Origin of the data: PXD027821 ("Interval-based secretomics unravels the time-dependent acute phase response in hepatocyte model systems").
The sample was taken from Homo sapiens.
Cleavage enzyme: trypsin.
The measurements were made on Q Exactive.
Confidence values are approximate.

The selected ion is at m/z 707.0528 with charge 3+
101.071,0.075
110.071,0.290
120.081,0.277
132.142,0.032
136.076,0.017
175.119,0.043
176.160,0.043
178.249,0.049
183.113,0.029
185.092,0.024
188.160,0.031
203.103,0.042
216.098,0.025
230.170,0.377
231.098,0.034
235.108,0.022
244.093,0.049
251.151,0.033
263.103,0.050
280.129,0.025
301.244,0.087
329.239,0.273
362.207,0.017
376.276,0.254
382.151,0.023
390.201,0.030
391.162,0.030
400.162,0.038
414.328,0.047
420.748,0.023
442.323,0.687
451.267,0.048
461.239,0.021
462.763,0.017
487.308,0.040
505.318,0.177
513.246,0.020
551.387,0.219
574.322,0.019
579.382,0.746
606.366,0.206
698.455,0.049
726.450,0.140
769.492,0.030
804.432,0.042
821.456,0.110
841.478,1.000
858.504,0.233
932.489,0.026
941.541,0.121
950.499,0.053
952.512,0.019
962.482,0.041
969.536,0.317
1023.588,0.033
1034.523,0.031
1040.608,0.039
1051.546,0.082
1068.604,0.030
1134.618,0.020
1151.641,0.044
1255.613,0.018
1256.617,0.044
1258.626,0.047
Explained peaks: 376.276 is y1+ +K(tmt) | 505.318 is y2+ +E | 606.366 is y3+ +T | 821.456 is y5+ +NT | 950.499 is y6+ +E | 1051.546 is y7+ +T | 329.239 is b1+ +(tmt)-V | 442.323 is b2+ +L | 579.382 is b3+ +H | 726.450 is b4+ +F | 841.478 is b5+ +D | 969.536 is b6+ +Q | 1068.604 is b7+ +V | 487.308 is y2-H2O+ | 804.432 is y5-NH3+ | 932.489 is y6-H2O+ | 1034.523 is y7-NH3+ | 952.512 is b6-NH3+ | 1151.641 is b8-H2O+ | 301.244 is a1+ | 414.328 is a2+ | 551.387 is a3+ | 698.455 is a4+ | 941.541 is a6+ | 1040.608 is a7+ | 185.092 is internal TT-H2O | 203.103 is internal TT | 216.098 is internal NT | 231.098 is internal TE | 235.108 is internal FD-CO | 244.093 is internal DQ | 251.151 is internal LH | 263.103 is internal FD | 391.162 is internal FDQ | 400.162 is internal HFD | 513.246 is internal LHFD | 101.071 is imm(Q) | 110.071 is imm(H) | 120.081 is imm(F) | 230.170 is intact tag
Best candidate: (tmt)-VLHFDQVTENTTEK(tmt)
Probability correct: 0.99
Alternatives: nothing close
Explained intensity: 87%; Bond coverage: 12 of 13; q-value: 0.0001; Species: Homo sapiens